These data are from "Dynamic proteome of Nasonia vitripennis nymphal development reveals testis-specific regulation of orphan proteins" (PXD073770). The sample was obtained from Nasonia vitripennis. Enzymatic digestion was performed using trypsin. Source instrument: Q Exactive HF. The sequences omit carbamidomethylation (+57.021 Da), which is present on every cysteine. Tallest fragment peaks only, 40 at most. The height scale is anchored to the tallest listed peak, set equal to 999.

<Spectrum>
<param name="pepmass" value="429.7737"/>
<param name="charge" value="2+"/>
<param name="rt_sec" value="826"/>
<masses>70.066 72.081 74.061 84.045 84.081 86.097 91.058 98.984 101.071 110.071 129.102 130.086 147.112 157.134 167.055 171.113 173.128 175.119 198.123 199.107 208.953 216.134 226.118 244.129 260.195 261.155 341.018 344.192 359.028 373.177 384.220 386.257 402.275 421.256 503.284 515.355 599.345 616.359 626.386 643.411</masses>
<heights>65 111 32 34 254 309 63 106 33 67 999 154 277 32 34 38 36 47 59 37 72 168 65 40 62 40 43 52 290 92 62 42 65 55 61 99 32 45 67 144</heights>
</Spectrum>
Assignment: SKQLAAIK
Match probability: 0.99
Alternatives: none close
Mods: none; Formula: C38H71N11O11; Monoisotopic mass: 857.5335 Da; Explained intensity: 69%; Protein match: Large ribosomal subunit protein uL4 C-terminal domain-containing protein (100114585, A0A7M7G9F4); Position in protein: 381-388; Protein's organism: Nasonia vitripennis; Neutral mass: 857.533 Da; Order not fixed by the main ion series: none
Peak assignments:
- y(1)-H2O, 129.10
- imm. L/I, 86.10
- y(1), 147.11
- imm. K-NH3, 84.08
- b(2), 216.13
- y(1)-NH3, 130.09
- y(6), 643.41
- y(5), 515.36
- y(6)-NH3, 626.39
- y(4), 402.28
- y(2), 260.20
- internal-QLAA, 384.22
- b(2)-H2O, 198.12
- precursor-NH3++, 421.26
- b(3), 344.19
- y(7)++, 386.26
- b(2)-NH3, 199.11
- imm. Q-NH3, 84.05
- imm. Q, 101.07
- b(6), 599.35